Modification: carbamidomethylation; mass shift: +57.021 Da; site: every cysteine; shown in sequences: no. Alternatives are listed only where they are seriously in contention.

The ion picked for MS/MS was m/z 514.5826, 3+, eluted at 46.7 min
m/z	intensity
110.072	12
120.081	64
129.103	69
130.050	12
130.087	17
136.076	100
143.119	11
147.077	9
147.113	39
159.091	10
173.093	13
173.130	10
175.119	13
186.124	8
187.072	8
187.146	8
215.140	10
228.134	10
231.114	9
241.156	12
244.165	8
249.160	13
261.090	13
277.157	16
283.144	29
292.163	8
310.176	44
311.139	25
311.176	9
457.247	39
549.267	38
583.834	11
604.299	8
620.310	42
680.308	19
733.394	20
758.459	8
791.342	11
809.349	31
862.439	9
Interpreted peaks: y1 +K at 147.113, y2 +Y at 310.176, y3 +F at 457.247, y4 +Y at 620.310, y5 +I at 733.394, y6 +E at 862.439, b5 at 549.267, b6 +M at 680.308, b7 +E at 809.349, y1-18 at 129.103, y1-17 at 130.087, y2-17(2+) at 147.077, b7-18 at 791.342, internal GE at 187.072, internal IY-28 at 249.160, internal EM at 261.090, internal IY at 277.157, internal YF-28 at 283.144, internal YF at 311.139, imm F at 120.081, imm Y at 136.076
What it could be:
* KFSGEMEIYFYK, 99%
Modifications: none | Elemental formula: C74H104N14O20S | Monoisotopic mass: 1540.7272 Da | Precursor error: -0.8 ppm | Matched intensity: 78% | Precursor neutral mass: 1540.726 Da

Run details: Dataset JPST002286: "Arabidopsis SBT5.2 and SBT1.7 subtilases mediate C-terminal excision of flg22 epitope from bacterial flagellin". The sample was digested using trypsin. Instrument used: Q Exactive. Fragmentation used: HCD.